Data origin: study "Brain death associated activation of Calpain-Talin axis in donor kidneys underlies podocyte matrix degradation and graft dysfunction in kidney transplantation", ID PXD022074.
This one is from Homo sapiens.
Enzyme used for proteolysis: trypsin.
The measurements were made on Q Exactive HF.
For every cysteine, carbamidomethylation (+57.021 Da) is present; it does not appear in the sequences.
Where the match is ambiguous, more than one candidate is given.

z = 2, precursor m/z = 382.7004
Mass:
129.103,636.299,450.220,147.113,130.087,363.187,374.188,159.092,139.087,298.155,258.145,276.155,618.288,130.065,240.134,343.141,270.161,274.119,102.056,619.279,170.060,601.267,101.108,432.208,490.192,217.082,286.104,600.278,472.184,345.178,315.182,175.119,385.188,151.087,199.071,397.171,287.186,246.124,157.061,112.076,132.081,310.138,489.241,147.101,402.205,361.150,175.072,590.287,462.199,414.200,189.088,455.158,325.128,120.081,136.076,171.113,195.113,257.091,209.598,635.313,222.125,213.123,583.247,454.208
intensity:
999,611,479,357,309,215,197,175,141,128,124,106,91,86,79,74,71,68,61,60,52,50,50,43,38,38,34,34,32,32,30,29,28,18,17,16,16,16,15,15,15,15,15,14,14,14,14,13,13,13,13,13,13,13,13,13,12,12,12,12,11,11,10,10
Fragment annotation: 101.108: imm. K, 102.056: imm. E, 129.103: y1-18, 130.087: y1-17, 147.113: y1, 157.061: int(SS-18), 175.072: int(SS), 189.088: int(SE-28), 199.071: int(SE-18), 217.082: int(SE), 258.145: y2-18, 276.155: y2, 287.186: a3, 298.155: b3-17, 315.182: b3, 345.178: y3-18, 363.187: y3, 374.188: precursor-17^2, 385.188: b4-17, 402.205: b4, 432.208: y4-18, 450.220: y4, 489.241: b5, 590.287: a6, 600.278: b6-18, 618.288: b6
Top hit: ASRSSEK [probable]
Formula: C29H53N11O13
Precursor mass error: +5.0 ppm
Bonds covered: 4 of 6
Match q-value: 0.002
Protein: Sphingosine 1-phosphate receptor 1 (S1PR1, P21453)
Position in protein: 244-250
Taxon: Homo sapiens
Neutral mass: 763.386 Da
Order not fixed by the main ion series: A1-R3